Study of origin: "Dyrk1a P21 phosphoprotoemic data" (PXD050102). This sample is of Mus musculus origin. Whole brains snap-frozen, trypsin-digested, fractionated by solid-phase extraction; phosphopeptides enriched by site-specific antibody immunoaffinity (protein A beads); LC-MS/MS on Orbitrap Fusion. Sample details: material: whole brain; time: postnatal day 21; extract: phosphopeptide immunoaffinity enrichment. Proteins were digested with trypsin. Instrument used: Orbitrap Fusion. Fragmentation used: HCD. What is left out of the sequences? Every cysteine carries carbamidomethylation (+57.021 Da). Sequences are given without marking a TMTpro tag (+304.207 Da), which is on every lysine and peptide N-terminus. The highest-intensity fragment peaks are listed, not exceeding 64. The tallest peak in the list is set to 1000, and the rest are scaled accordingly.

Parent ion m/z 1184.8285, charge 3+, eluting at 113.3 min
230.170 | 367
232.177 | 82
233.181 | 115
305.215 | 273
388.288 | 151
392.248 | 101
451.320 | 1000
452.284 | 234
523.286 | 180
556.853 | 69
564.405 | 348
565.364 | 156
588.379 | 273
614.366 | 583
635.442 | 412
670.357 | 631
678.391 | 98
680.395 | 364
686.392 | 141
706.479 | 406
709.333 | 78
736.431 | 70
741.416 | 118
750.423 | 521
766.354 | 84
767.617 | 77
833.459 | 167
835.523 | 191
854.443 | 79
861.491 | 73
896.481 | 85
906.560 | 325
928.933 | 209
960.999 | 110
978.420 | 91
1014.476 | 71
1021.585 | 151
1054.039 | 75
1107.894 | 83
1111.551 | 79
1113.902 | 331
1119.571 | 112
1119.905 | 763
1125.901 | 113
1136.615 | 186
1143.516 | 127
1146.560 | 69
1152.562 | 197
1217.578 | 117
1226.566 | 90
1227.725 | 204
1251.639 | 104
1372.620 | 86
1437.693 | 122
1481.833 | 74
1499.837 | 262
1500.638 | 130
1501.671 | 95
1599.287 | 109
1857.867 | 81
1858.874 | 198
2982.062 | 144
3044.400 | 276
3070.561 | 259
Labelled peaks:
* 451.320 = y1
* 588.379 = y2
* 861.491 = y4
* 392.248 = b1
* 523.286 = b2
* 670.357 = b3
* 854.443 = b5
* 1014.476 = b6
* 1143.516 = b7
* 1372.620 = b10
* 305.215 = whole tag
First choice: SMFPSCEGTAQPLDNS(ph)MGDS(ph)DCLHK (fair); or SMFPSCEGT(ph)AQPLDNSMGDS(ph)DCLHK (speculative); or SMFPSCEGT(ph)AQPLDNS(ph)MGDSDCLHK (speculative)
Protein: Cannabinoid receptor 1 (Cnr1, P47746) | Position in protein: 411-435 | Protein's organism: Mus musculus | Neutral mass: 3551.464 Da